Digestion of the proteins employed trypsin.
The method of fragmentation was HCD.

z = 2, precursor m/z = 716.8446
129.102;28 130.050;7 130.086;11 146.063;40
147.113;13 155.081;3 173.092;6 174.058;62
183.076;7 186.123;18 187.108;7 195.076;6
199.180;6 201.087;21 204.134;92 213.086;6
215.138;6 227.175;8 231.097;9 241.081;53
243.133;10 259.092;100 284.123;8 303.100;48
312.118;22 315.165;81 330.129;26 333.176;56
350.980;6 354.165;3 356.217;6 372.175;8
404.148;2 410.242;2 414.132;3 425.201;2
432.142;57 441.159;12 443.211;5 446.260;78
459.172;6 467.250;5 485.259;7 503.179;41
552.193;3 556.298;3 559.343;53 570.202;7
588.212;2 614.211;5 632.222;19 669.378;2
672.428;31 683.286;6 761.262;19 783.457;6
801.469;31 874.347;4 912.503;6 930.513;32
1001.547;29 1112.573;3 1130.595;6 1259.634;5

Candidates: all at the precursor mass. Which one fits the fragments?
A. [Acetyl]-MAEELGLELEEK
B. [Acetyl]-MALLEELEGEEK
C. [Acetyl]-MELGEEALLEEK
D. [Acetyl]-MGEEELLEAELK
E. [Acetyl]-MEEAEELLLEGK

Which one? E, [Acetyl]-MEEAEELLLEGK.

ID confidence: very strong
Marked peaks:
259.09  EE internal
204.13  y2
315.17  y3-H2O
446.26  y4
174.06  b1
432.14  b3
333.18  y3
241.08  EE-H2O internal
559.34  y5
303.10  b2
503.18  b4
146.06  a1
930.51  y8
672.43  y6
801.47  y7
1001.55  y9
129.10  y1-H2O
330.13  EEA internal
312.12  EEA-H2O internal
201.09  EA internal
761.26  b6
632.22  b5
186.12  y2-H2O
147.11  y1
130.09  y1-NH3
243.13  EL internal
231.10  EE-CO internal
227.18  LL internal
372.18  EEL internal
187.11  y2-NH3
183.08  EA-H2O internal
485.26  EELL internal
1130.60  y10
783.46  y7-H2O
912.50  y8-H2O
356.22  ELL internal
199.18  LL-CO internal
215.14  EL-CO internal
173.09  EA-CO internal
459.17  EEAE internal
443.21  AEEL internal
1259.63  y11
614.21  b5-H2O
874.35  b7
354.17  EEL-H2O internal
1112.57  y10-H2O
414.13  b3-H2O
404.15  a3